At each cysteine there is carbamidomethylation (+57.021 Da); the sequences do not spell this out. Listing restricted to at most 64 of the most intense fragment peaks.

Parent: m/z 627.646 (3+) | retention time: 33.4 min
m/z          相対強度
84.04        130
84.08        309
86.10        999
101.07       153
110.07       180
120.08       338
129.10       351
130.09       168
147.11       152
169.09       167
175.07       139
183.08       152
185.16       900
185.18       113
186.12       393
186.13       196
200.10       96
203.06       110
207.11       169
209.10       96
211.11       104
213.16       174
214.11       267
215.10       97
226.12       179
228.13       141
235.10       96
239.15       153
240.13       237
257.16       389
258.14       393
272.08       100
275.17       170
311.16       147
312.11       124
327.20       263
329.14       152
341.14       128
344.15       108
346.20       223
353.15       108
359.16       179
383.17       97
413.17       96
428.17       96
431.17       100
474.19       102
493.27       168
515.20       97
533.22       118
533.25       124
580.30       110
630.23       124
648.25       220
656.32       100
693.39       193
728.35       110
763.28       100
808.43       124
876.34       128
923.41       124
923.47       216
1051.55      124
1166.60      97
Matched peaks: 147.11 (y1 +K); 275.17 (y2 +Q); 346.20 (y3 +A); 493.27 (y4 +F); 580.30 (y5 +S); 693.39 (y6 +L); 808.43 (y7 +D); 923.47 (y8 +D); 1051.55 (y9 +K); 1166.60 (y10 +D); 728.35 (y13(2+) +DSS); 213.16 (b2 +VI); 327.20 (b3 +N); 129.10 (y1-18); 130.09 (y1-17); 257.16 (y2-18); 258.14 (y2-17); 185.16 (a2); 175.07 (int SS); 215.10 (int VD); 329.14 (int NVD); 344.15 (int DDL); 359.16 (int DKD); 431.17 (int DDLS); 474.19 (int DKDD); 84.04 (Imm-Q-17); 84.08 (Imm-K-17); 86.10 (Imm-L/I); 101.07 (Imm-Q); 120.08 (Imm-F)
Hits:
#1 VINVDSSDKDDLSFAQK (prob. 0.99)
Elemental formula: C80H129N21O31
Monoisotopic mass: 1879.9163 Da
Share of listed intensity explained: 59%
Cleavages seen: 13 of 16
Neutral mass: 1879.916 Da

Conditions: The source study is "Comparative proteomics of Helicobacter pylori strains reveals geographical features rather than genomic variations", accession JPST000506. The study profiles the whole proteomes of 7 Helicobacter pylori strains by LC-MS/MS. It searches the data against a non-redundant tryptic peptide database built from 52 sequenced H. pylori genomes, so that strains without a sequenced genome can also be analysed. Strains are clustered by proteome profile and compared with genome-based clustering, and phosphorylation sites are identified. Sample conditions: organism: Helicobacter pylori. Digestion was done with trypsin.